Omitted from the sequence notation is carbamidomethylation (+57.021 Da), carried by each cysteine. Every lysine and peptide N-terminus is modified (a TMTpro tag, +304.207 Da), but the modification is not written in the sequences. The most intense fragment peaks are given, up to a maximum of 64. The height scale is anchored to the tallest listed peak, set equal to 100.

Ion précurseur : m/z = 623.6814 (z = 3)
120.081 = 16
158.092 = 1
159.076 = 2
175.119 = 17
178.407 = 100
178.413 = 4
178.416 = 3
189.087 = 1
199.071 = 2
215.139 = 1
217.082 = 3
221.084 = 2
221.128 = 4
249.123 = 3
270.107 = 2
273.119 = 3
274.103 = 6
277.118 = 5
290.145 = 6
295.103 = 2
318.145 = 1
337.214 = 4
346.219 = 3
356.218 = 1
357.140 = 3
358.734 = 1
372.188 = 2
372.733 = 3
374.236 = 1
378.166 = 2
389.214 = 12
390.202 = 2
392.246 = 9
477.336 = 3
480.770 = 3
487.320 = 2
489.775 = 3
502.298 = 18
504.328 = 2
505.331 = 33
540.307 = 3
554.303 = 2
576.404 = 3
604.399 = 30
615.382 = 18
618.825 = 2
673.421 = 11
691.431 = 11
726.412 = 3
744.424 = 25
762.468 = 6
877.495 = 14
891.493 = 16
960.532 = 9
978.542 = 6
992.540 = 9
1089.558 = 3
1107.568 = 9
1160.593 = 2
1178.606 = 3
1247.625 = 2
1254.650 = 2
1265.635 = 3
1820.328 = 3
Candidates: {"SLVSADTFELLVDR": "firm"}
Mods: only the fixed ones; Molecular formula: C77[13C]7H138N18[15N]2O27; Theoretical neutral mass: 1868.0216 Da; Precursor error: +0.4 ppm; From protein: Bromodomain and PHD finger-containing protein 3 (BRPF3, Q9ULD4); Taxon: Homo sapiens; Precursor neutral mass: 1868.022 Da; Termini: one end was not made by the enzyme
Marked peaks: [(505.331, "b2+"), (604.399, "b3+"), (744.424, "y6+"), (615.382, "y5+"), (502.298, "y4+"), (175.119, "y1+"), (891.493, "y7+"), (120.081, "immonium F"), (877.495, "b6+"), (389.214, "y3+"), (691.431, "b4+"), (673.421, "b4-H2O+"), (992.540, "y8+"), (392.246, "b1+"), (1107.568, "y9+"), (960.532, "b7-H2O+"), (978.542, "b7+"), (290.145, "y2+"), (274.103, "int SAD"), (762.468, "b5+"), (277.118, "int FE"), (221.128, "int TF-CO"), (1265.635, "y11+"), (726.412, "y6-H2O+"), (576.404, "a3+"), (477.336, "a2+"), (273.119, "y2-NH3+"), (1178.606, "y10+"), (1089.558, "y9-H2O+"), (217.082, "int DT"), (249.123, "int TF"), (372.188, "y3-NH3+"), (487.320, "b2-H2O+"), (1247.625, "y11-H2O+"), (159.076, "int SA"), (390.202, "int FEL"), (1160.593, "y10-H2O+"), (1254.650, "b9+"), (378.166, "int TFE"), (199.071, "int DT-H2O"), (158.092, "y1-NH3+"), (356.218, "int ELL"), (189.087, "int DT-CO")]

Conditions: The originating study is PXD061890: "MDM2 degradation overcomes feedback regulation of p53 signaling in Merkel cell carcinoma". The sample was obtained from Homo sapiens. Peptides were generated by digestion with trypsin. Spectra from Orbitrap Fusion Lumos, fragmentation method HCD.